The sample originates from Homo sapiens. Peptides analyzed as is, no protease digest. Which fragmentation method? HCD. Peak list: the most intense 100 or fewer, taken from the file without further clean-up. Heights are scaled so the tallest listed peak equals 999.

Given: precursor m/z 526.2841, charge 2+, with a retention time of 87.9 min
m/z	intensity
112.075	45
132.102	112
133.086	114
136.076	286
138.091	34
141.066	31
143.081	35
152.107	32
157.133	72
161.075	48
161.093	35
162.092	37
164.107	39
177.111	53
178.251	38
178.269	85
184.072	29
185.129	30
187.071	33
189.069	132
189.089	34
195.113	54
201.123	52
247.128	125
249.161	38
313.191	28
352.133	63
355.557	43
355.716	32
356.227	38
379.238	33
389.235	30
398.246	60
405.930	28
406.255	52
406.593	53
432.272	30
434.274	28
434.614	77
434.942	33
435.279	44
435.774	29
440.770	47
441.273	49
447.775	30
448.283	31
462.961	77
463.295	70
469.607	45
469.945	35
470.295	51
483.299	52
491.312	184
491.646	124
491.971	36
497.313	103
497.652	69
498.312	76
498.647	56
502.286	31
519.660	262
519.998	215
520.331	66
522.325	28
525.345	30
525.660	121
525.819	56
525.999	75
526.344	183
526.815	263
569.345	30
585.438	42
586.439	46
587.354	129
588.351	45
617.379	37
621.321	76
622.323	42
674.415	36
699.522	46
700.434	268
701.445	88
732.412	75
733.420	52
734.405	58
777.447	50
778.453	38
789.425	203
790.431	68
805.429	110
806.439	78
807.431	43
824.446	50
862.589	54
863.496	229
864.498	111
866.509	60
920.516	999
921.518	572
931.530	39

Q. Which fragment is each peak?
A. y1 at 132.102, immonium Y at 136.076, a2 at 161.075, b2 at 189.069, y2 at 247.128, b3 at 352.133, y5-H2O at 569.345, y5 at 587.354, b5 at 621.321, b5 iso1 at 622.323, y6 at 700.434, b6 at 734.405, a7 at 777.447, a7 iso1 at 778.453, b7 at 805.429, b7 iso1 at 806.439, y7 at 863.496, y7 iso1 at 864.498, y8 at 920.516, y8 iso1 at 921.518

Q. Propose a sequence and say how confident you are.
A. {"MGYLRIADL": 0.99}

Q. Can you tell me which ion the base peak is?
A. m/z 920.516: y8, the last 8 residues (GYLRIADL), charge 1+.

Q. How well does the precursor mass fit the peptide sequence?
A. Since the calculated m/z is 526.2839, the error works out to +0.4 ppm.

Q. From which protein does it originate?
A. Lysosomal-associated transmembrane protein 5 (LAPTM5, Q13571), residues 55 to 63.

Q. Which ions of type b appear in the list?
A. b2, b3, b5, b6 and b7.